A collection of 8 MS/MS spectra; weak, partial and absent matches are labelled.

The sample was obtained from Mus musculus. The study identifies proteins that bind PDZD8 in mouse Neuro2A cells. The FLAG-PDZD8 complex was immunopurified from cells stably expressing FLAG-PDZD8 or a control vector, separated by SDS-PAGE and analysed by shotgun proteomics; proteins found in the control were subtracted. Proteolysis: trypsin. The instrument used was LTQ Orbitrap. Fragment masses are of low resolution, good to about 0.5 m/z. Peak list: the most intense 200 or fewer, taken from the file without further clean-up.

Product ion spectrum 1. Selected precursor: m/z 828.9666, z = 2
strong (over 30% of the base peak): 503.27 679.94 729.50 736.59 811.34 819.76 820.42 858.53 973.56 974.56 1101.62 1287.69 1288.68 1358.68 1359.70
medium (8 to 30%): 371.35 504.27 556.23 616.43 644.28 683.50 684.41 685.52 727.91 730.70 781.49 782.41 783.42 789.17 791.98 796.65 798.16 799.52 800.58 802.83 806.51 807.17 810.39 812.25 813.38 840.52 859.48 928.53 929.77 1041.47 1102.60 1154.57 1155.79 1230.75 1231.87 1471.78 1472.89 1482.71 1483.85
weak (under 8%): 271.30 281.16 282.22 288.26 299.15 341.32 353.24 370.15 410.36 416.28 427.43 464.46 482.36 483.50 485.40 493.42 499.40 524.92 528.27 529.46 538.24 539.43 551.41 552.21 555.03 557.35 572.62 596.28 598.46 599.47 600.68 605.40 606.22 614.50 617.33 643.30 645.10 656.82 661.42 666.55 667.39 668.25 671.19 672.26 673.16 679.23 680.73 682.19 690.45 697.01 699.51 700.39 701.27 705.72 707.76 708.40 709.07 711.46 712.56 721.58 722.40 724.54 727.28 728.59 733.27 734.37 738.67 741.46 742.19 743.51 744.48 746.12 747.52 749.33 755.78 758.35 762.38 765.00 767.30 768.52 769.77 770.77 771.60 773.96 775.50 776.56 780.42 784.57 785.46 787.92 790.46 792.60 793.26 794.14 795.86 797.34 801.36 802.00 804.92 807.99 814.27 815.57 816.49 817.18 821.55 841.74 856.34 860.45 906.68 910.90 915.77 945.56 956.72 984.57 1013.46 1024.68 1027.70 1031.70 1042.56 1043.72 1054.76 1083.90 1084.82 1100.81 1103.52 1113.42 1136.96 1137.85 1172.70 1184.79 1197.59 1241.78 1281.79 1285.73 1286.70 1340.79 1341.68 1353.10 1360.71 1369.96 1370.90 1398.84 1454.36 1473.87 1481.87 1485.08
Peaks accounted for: 288.26 y2 +IR, 416.28 y3 +Q, 503.27 y4 +S, 616.43 y5 +L, 729.50 y6 +L, 858.53 y7 +E, 973.56 y8 +D, 1101.62 y9 +K, 1230.75 y10 +E, 1287.69 y11 +G, 644.28 y11(2+), 1358.68 y12 +A, 679.94 y12(2+), 1471.78 y13 +L, 736.59 y13(2+), 299.15 b2 +[Carbamidomethyl]-KL, 370.15 b3 +A, 556.23 b5 +GE, 684.41 b6 +K, 799.52 b7 +D, 928.53 b8 +E, 1041.47 b9 +L, 1154.57 b10 +L, 1482.71 b13 +SQI, 711.46 y6-18, 840.52 y7-18, 281.16 b2-18, 282.22 b2-17, 353.24 b3-17, 781.49 b7-18, 528.27 a5, 819.76 parent-18(2+), 504.27 y4 isotope, 557.35 b5 isotope, 617.33 y5 isotope, 685.52 b6 isotope, 800.58 b7 isotope, 859.48 y7 isotope, 974.56 y8 isotope, 1042.56 b9 isotope, 1102.60 y9 isotope, 1231.87 y10 isotope, 1288.68 y11 isotope, 1359.70 y12 isotope, 1472.89 y13 isotope, 1483.85 b13 isotope
Proposed sequence: [Carbamidomethyl]-KLAGEKDELLSQIR - favoured or K[Carbamidomethyl]LAGEKDELLSQIR - outside chance
Localization is not certain.
Protein's organism: Mus musculus

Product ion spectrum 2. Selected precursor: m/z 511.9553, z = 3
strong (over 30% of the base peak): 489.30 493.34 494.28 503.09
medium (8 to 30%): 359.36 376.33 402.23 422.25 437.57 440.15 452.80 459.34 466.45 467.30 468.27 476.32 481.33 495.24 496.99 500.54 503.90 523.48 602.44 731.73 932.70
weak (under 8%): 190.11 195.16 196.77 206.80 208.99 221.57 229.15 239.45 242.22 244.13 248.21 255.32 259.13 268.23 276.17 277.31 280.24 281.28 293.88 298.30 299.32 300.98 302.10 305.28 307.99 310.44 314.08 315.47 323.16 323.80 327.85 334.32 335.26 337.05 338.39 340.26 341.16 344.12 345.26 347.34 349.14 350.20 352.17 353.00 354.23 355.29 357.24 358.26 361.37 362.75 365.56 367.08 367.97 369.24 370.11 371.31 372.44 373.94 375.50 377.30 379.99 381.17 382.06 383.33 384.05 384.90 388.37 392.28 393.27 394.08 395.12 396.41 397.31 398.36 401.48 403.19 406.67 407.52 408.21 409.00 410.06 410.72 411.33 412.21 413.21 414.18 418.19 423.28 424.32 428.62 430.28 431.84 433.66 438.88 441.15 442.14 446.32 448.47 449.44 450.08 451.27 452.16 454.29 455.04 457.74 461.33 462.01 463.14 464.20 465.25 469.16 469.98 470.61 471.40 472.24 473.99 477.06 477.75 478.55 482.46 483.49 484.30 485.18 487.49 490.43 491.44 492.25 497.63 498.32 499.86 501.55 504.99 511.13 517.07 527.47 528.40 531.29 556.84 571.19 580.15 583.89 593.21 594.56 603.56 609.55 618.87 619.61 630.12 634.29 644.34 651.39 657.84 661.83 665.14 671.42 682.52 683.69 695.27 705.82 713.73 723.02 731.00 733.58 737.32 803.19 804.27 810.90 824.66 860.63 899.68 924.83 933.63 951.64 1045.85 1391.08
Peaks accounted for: 248.21 y2 +TK, 376.33 y3 +Q, 489.30 y4 +L, 602.44 y5 +L, 731.73 y6 +E, 860.63 y7 +E, 299.32 b2 +[Carbamidomethyl]-IK, 398.36 b3 +V, 527.47 b4 +E, 402.23 b6(2+) +FE, 932.70 b7 +E, 523.48 b8(2+) +L, 359.36 y3-17, 490.43 y4 isotope, 603.56 y5 isotope, 933.63 b7 isotope
Proposed sequence: [Carbamidomethyl]-IKVEFEELLQTK - probable
Protein's organism: Mus musculus

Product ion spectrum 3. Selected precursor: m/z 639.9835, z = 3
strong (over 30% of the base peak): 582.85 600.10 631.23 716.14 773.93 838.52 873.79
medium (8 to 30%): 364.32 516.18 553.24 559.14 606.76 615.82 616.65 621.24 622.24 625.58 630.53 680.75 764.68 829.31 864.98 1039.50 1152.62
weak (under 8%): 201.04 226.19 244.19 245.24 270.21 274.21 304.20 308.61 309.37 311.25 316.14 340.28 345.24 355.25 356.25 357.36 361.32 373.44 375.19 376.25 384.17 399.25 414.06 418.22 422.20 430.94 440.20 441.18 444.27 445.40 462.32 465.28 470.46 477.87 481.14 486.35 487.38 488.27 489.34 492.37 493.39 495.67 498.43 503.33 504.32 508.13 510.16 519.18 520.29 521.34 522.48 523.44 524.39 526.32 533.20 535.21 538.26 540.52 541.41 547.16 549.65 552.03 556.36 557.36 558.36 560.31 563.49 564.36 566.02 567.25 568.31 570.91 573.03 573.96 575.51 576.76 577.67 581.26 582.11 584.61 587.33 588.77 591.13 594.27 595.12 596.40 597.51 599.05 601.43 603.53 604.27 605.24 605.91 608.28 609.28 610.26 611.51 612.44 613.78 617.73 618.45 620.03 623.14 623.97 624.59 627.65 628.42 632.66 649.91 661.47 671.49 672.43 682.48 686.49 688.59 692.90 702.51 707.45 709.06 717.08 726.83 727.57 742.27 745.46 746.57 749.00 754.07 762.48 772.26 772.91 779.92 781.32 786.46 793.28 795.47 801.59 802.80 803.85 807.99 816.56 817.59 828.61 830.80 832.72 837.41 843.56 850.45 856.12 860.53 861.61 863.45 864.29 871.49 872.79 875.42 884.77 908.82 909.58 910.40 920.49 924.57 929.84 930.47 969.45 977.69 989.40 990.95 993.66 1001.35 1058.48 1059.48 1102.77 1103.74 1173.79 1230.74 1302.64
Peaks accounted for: 375.19 y3 +AER, 503.33 y4 +K, 745.46 y6 +EL, 860.53 y7 +D, 989.40 y8 +E, 552.03 y9(2+) +I, 615.82 y10(2+) +K, 680.75 y11(2+) +E, 716.14 y12(2+) +A, 516.18 y13(3+) +N[Deamidated], 873.79 y15(2+) +AE, 582.85 y15(3+), 244.19 b3 +TAA, 488.27 b5 +EN[Deamidated], 559.14 b6 +A, 1058.48 b10, 587.33 b11(2+) +D, 764.68 y13-18(2+), 606.76 y10-18(2+) or y16(3+), 829.31 y14-18(2+) or y14-17(2+), 376.25 y3 isotope, 489.34 b5 isotope, 504.32 y4 isotope, 560.31 b6 isotope, 746.57 y6 isotope, 861.61 y7 isotope, 1059.48 b10 isotope
Proposed sequence: TAAEN[Deamidated]AEKIEDELKAER - probable
Protein's organism: Mus musculus

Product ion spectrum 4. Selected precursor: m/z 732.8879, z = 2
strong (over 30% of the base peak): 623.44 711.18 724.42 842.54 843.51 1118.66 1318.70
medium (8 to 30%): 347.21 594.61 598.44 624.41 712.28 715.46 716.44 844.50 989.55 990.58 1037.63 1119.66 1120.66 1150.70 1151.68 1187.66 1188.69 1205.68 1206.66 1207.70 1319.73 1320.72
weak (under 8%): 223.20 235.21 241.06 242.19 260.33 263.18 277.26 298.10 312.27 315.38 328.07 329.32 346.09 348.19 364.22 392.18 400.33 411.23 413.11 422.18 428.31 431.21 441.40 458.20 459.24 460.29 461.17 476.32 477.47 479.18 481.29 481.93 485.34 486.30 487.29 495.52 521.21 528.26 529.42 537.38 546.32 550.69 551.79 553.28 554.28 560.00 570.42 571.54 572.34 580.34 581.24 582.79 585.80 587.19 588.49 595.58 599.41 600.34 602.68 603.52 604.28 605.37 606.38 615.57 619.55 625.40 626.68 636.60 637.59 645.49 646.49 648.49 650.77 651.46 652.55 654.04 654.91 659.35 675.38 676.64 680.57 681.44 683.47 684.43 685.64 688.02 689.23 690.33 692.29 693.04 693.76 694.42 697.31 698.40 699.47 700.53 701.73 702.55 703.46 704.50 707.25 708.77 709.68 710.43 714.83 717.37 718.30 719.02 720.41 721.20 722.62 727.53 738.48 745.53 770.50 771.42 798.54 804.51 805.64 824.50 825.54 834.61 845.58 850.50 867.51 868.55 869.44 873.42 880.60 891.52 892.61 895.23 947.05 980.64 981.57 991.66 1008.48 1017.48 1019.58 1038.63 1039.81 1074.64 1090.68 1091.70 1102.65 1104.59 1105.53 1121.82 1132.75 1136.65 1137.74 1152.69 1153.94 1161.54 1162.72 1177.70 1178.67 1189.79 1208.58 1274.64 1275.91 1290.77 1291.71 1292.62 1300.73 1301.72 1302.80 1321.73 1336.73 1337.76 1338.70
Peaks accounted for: 260.33 y2 +LK, 347.21 y3 +S, 476.32 y4 +E, 623.44 y5 +F, 867.51 y7 +ED, 980.64 y8 +L, 1037.63 y9 +G, 1150.70 y10 +L, 315.38 b2 +[Carbamidomethyl]-TR, 428.31 b3 +L, 485.34 b4 +G, 598.44 b5 +L, 727.53 b6 +E, 842.54 b7 +D, 989.55 b8 +F, 1118.66 b9 +E, 1205.68 b10 +S, 1318.70 b11 +L, 329.32 y3-18, 710.43 b6-17, 824.50 b7-18, 825.54 b7-17, 1187.66 b10-18, 1300.73 b11-18, 1301.72 b11-17, 570.42 a5, 1090.68 a9, 1177.70 a10, 1290.77 a11, 486.30 b4 isotope, 599.41 b5 isotope, 624.41 y5 isotope, 843.51 b7 isotope, 868.55 y7 isotope, 981.57 y8 isotope, 990.58 b8 isotope, 1038.63 y9 isotope, 1119.66 b9 isotope, 1151.68 y10 isotope, 1206.66 b10 isotope, 1302.80 b11-17 isotope, 1319.73 b11 isotope
Proposed sequence: [Carbamidomethyl]-TRLGLEDFESLK - probable
Protein's organism: Mus musculus

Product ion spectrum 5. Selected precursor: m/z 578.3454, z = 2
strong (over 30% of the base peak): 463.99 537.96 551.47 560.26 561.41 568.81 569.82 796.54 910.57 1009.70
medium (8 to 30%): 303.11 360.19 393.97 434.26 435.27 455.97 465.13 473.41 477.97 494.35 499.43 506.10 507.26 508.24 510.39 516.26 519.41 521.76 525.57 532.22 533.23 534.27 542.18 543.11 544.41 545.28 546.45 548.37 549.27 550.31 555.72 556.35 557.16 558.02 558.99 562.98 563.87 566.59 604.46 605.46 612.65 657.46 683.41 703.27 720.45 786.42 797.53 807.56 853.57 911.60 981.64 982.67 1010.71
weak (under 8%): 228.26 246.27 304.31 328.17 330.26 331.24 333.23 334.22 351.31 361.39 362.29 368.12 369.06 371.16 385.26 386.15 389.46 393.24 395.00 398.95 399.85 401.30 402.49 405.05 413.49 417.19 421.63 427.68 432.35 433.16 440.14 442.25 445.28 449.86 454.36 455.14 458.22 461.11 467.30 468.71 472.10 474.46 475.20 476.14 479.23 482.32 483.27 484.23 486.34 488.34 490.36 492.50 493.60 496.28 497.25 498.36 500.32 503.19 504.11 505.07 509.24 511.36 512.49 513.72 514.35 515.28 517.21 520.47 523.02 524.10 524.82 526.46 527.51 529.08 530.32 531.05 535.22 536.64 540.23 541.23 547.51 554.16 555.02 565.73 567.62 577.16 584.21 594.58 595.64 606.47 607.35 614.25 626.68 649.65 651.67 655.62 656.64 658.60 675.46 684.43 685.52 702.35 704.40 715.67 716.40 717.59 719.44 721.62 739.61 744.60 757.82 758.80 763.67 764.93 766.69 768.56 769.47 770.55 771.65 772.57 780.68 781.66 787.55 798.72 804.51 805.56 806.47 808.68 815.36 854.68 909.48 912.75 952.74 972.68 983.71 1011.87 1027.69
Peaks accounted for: 246.27 y2 +VK, 303.11 y3 +G, 360.19 y4 +G, 473.41 y5 +I, 544.41 y6 +A, 657.46 y7 +I, 770.55 y8 +L, 463.99 y9(2+) +R, 499.43 b4, 683.41 b6 +IA, 796.54 b7 +I, 853.57 b8 +G, 910.57 b9 +G, 1009.70 b10 +V, 482.32 b4-17, 569.82 parent-18(2+), 500.32 b4 isotope, 658.60 y7 isotope, 684.43 b6 isotope, 797.53 b7 isotope, 854.68 b8 isotope, 911.60 b9 isotope, 1010.71 b10 isotope
Proposed sequence: GD[Carbamidomethyl]RLIAIGGVK - uncertain or [Carbamidomethyl]-GDRLIAIGGVK - outside chance
Localization is not certain.

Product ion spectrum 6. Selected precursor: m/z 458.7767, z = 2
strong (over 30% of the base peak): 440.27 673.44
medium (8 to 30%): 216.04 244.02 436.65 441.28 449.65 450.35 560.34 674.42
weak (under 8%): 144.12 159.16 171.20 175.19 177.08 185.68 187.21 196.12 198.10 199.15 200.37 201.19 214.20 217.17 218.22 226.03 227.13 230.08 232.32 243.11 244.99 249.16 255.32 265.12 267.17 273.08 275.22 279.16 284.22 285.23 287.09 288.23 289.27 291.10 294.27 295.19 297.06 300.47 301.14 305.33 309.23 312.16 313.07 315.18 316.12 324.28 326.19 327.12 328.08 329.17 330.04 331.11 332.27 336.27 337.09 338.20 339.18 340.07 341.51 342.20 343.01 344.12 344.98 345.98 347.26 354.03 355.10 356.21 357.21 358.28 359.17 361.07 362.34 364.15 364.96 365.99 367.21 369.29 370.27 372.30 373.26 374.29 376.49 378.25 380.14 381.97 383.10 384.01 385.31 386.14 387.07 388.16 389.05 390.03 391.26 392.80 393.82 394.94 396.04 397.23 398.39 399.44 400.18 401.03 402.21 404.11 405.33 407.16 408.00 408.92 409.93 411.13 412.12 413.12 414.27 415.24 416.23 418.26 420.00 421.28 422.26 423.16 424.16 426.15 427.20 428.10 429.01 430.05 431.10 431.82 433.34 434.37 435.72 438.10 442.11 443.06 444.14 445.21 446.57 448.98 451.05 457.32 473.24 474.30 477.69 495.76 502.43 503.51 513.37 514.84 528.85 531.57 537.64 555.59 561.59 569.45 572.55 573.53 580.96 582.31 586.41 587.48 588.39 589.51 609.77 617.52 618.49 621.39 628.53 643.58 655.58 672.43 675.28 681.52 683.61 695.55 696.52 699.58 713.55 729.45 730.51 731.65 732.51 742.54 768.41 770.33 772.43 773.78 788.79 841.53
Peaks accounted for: 402.21 y4, 473.24 y5 +A, 560.34 y6 +S, 673.44 y7 +L, 244.02 b2 +[Carbamidomethyl]-SV, 357.21 b3 +L, 226.03 b2-18, 216.04 a2, 416.23 a4, 449.65 parent-18(2+), 358.28 b3 isotope, 474.30 y5 isotope, 674.42 y7 isotope
Proposed sequence: [Carbamidomethyl]-SVLSAALAK - uncertain

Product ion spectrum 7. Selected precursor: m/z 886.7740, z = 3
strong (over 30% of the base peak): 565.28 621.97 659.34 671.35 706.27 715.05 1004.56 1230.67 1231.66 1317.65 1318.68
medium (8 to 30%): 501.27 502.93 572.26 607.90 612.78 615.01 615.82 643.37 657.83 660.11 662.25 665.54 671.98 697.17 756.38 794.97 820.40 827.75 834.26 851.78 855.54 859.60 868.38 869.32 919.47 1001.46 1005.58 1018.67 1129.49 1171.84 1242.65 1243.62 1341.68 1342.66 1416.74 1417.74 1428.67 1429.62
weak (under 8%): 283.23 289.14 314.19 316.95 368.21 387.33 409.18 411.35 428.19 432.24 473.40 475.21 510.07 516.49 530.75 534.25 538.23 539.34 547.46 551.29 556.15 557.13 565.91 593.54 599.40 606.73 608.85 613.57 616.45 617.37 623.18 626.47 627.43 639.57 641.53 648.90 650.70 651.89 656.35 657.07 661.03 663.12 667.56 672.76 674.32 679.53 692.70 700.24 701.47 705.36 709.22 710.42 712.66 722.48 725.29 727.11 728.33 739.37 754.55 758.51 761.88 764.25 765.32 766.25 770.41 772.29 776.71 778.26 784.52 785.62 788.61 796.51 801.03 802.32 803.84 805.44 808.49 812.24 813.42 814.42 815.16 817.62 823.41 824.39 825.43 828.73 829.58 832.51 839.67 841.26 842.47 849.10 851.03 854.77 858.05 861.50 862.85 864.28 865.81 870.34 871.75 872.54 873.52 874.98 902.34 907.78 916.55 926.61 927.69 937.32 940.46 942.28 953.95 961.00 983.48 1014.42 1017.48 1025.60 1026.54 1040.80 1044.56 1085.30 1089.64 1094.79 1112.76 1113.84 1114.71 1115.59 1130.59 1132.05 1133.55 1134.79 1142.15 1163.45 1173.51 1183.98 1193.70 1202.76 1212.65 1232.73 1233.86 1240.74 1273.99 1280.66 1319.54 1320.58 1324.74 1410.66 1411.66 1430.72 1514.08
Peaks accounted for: 387.33 y3 +IVR, 1004.56 y8, 502.93 y8(2+), 1133.55 y9 +E, 1230.67 y10 +P, 615.82 y10(2+), 1317.65 y11 +S, 659.34 y11(2+), 1416.74 y12 +V, 1171.84 y21(2+), 432.24 b3 +[Carbamidomethyl]-C[Carbamidomethyl]VD, 674.32 b6 +GKG, 1001.46 b9 +PTE, 501.27 b9(2+), 1129.49 b10 +Q, 565.28 b10(2+), 621.97 b11(2+) +L, 1341.68 b12 +V, 671.35 b12(2+), 1428.67 b13 +S, 715.05 b13(2+), 827.75 b15(2+) +PE, 756.38 y13-18(2+), 820.40 y14-18(2+), 612.78 b11-18(2+), 289.14 a2, 1242.65 b11 or b22(2+), 1005.58 y8 isotope, 1130.59 b10 isotope, 1231.66 y10 isotope, 1318.68 y11 isotope, 1342.66 b12 isotope, 1417.74 y12 isotope, 1429.62 b13 isotope
Proposed sequence: [Carbamidomethyl]-C[Carbamidomethyl]VDGKGPTEQLVSPEPEVYEIVR - uncertain

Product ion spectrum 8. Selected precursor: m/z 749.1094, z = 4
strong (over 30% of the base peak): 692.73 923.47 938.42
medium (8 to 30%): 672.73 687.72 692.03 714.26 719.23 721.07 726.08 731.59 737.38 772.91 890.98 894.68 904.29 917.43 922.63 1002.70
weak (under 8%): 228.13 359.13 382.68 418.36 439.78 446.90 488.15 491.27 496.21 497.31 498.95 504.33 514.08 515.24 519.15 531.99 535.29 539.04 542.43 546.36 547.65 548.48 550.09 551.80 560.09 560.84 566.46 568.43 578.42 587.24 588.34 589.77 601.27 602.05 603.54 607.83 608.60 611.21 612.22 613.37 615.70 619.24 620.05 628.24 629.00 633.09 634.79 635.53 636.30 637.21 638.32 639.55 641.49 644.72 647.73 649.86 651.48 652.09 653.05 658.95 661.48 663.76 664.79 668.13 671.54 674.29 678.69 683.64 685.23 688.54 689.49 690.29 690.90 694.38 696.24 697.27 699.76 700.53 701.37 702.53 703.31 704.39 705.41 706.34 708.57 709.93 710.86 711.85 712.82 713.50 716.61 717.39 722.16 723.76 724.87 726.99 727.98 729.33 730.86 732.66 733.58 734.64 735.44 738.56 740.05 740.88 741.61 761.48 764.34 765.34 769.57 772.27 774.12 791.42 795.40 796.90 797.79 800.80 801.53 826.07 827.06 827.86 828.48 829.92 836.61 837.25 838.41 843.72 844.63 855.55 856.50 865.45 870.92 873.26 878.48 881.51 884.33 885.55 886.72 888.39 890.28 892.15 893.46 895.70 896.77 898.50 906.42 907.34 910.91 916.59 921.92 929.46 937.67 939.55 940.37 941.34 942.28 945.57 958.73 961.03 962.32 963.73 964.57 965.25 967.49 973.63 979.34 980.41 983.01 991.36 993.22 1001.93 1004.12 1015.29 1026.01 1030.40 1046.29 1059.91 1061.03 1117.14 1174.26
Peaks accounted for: no ion series assigned
Proposed sequence: no peptide assigned